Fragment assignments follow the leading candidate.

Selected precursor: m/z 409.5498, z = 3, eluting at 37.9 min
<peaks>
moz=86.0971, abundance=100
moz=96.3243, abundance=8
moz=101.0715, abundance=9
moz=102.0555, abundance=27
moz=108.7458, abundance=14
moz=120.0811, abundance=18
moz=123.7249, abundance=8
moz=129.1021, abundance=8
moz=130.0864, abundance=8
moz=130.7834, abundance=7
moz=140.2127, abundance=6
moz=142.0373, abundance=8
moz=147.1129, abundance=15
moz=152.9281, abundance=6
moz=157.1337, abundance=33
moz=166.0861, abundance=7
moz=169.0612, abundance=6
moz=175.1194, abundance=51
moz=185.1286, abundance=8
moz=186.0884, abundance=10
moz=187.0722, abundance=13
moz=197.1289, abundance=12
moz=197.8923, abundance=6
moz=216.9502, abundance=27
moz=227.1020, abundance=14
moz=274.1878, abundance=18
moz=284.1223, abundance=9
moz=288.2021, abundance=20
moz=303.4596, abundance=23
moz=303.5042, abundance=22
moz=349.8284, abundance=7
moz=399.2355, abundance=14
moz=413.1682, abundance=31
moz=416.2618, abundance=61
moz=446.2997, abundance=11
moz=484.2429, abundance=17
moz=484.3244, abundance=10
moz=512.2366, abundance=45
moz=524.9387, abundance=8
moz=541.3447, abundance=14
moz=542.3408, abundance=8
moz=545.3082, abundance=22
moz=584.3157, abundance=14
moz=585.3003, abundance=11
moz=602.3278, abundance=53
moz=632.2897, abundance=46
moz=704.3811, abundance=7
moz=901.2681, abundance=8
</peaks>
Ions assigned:
m/z 86.10: imm. L/I
m/z 101.07: imm. Q
m/z 102.06: imm. E
m/z 169.06: internal EG-H2O
m/z 175.12: y1
m/z 187.07: internal EG
m/z 197.13: b2
m/z 227.10: internal PE
m/z 284.12: internal PEG
m/z 288.20: y2
m/z 399.24: y3-NH3
m/z 413.17: internal PEGE
m/z 416.26: y3
m/z 484.24: a5
m/z 512.24: b5
m/z 545.31: y4
m/z 584.32: y5-H2O
m/z 585.30: y5-NH3
m/z 602.33: y5
What it could be:
1. VPEGELGEQLR, very strong, 99%
Bonds covered: 7 of 10; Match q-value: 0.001; Protein: Eukaryotic translation initiation factor 5A (eEF5, Q9GU68); Location: 116-126; Organism: Drosophila melanogaster

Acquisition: Sample from Drosophila melanogaster. Recorded for this sample: material: cultured cells; medium: Schneider's Drosophila medium; time: 48 h. The sample was digested using trypsin. Instrument used: Q Exactive HF. Fragmentation used: HCD.